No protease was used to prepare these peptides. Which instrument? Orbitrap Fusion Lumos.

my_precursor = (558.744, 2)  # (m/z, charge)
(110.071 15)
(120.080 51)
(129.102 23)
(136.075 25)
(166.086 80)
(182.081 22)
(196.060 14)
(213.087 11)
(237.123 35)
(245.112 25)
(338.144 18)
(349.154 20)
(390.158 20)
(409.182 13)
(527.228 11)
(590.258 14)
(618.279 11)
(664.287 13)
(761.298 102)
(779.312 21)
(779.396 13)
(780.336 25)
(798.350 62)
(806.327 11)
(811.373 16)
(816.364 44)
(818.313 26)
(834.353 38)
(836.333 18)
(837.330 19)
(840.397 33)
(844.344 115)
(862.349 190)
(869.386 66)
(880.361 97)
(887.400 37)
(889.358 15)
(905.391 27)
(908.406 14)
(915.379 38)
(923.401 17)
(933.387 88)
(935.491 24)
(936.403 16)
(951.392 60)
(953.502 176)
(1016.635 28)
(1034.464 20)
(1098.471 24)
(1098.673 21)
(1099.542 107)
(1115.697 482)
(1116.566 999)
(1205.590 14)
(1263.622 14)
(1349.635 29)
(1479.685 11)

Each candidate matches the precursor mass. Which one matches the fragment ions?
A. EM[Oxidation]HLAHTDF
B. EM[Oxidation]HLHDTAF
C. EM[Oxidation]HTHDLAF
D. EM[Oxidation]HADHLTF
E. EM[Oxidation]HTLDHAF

Choose B, EM[Oxidation]HLHDTAF. The counts of b and y ions that match are 5 for A, 10 for B, 5 for C, 3 for D and 6 for E.

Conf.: 0.99
Identified fragments: imm. H (110.071), imm. F (120.080), y1 (166.086), b2-CH4SO (213.087), y2 (237.123), b6 2+ (390.158), b4 (527.228), y5 (590.258), b5 (664.287), b6-H2O (761.298), b6 (779.312), b7-CH4SO (816.364), y7 (840.397), b7-H2O (862.349), b7 (880.361), b8-CH4SO (887.400), a8 (923.401), b8-H2O (933.387), b8 (951.392)